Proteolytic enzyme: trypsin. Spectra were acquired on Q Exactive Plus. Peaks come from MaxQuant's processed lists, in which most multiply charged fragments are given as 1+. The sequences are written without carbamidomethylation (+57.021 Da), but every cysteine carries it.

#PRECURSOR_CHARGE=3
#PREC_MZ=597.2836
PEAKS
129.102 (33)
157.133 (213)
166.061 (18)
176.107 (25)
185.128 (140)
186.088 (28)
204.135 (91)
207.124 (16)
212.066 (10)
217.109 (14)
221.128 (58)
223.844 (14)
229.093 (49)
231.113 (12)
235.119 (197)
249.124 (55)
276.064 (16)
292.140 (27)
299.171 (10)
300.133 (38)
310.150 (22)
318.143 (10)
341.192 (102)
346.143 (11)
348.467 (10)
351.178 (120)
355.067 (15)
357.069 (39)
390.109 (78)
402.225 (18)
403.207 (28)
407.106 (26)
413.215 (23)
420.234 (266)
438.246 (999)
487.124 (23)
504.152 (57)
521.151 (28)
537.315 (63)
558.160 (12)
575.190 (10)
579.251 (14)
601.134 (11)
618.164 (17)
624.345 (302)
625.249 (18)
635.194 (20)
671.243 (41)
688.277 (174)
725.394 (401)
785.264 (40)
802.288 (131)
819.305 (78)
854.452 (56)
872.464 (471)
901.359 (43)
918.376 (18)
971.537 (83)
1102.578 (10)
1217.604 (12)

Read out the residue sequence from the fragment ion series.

Since the precursor at m/z 597.2836 has charge 3+, its neutral mass is 1788.829 Da.

y series, C-terminal residue first, counted from water plus a proton (19.018):
y2 204.135: +185.117 = a gap, perhaps G + K
y3 341.192: +137.057 = H
y4 438.246: +97.054 = P
y5 537.315: +99.069 = V
y6 624.345: +87.030 = S
y7 725.394: +101.049 = T
y8 872.464: +147.070 = F
y9 971.537: +99.073 = V
y10 1102.578: +131.041 = M
y11 1217.604: +115.026 = D
Taking the last y ion from MH+ leaves 572.23 = a stretch of undetermined residues

b-ion ladder, read starting at the N-terminus, from a single proton (1.007):
b2 185.128: +184.121 = a gap, perhaps A + L/I
b3 299.171: +114.043 = N
b4 413.215: +114.044 = N
b6 688.277: +275.062 = a gap, perhaps C(+57.02) + D
b7 819.305: +131.028 = M
b8 918.376: +99.071 = V

Given the precursor mass, the b ion at 413.215 and the y ion at 1217.604 break bonds that are 160.02 apart: C(+57.02)

From these steps alone: [184.121 Da]NNCDMVFTSVPH[185.117 Da].

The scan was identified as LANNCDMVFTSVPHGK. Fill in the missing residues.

The gap of 184.121 is LA, calculated 184.121.
The gap of 185.117 is GK, calculated 185.116.
Calculated mass 1788.829 Da; observed 1788.829 Da.

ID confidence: 0.99
What each peak is:
129.102	y1-H2O
157.133	a2
185.128	b2
186.088	AN internal
204.135	y2
207.124	PH-CO internal
221.128	FT-CO internal
229.093	NN internal
231.113	FT-H2O internal
235.119	PH internal
249.124	FT internal
276.064	CD internal
292.140	PHG internal
299.171	b3
300.133	ANN internal
341.192	y3
346.143	DMV internal
390.109	NCD internal
407.106	CDM internal
413.215	b4
420.234	y4-H2O
438.246	y4
504.152	NNCD internal
521.151	NCDM internal
537.315	y5
624.345	y6
671.243	b6-NH3
688.277	b6
725.394	y7
802.288	b7-NH3
819.305	b7
854.452	y8-H2O
872.464	y8
901.359	b8-NH3
918.376	b8
971.537	y9
1102.578	y10
1217.604	y11